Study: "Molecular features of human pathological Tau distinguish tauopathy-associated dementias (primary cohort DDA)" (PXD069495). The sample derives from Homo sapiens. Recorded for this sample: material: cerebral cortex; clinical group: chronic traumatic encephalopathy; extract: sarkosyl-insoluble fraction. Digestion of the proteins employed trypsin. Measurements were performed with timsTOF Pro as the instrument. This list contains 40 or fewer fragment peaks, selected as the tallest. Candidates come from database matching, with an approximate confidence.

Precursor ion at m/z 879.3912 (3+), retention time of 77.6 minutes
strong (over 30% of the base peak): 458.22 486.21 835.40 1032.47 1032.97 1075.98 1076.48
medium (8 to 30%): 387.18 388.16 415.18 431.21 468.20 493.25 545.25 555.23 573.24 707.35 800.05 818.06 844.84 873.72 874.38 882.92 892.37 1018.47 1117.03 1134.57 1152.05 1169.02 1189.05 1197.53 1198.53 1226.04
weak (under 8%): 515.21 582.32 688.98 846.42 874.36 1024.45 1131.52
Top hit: GGAGGWSPSDSDHYQWLQVDFGNR
Confidence: very likely
PTMs: none
Chemical formula: C116H158N34O38
Calculated mass: 2635.1476 Da
Error: +1.6 ppm
Share of listed intensity explained: 81%
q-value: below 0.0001
Source protein: Contactin-associated protein-like 2 (CNTNAP2, Q9UHC6)
Position in protein: 69-92
Species: Homo sapiens
Precursor neutral mass: 2635.152 Da
Order not shown by the fragments: G1-A3, P8-D10, S11-Q15, V19-D20, F21-R24
Peak labels: y4+ 493.25 | y6+ 707.35 | y7+ 835.40 | y9+ 1134.57 | y14++ 882.92 | y17++ 1032.47 | y18++ 1075.98 | y19++ 1169.02 | y20++ 1197.53 | y21++ 1226.04 | b6+ 486.21 | b7+ 573.24 | b16++ 844.84 | y14-NH3++ 874.38 | b6-H2O+ 468.20 | b7-H2O+ 555.23 | b17-H2O++ 892.37 | a6+ 458.22 | a7+ 545.25 | precursor-NH3+++ 873.72 | int. GGWS 388.16 | y17++ M+1 1032.97 | y18++ M+1 1076.48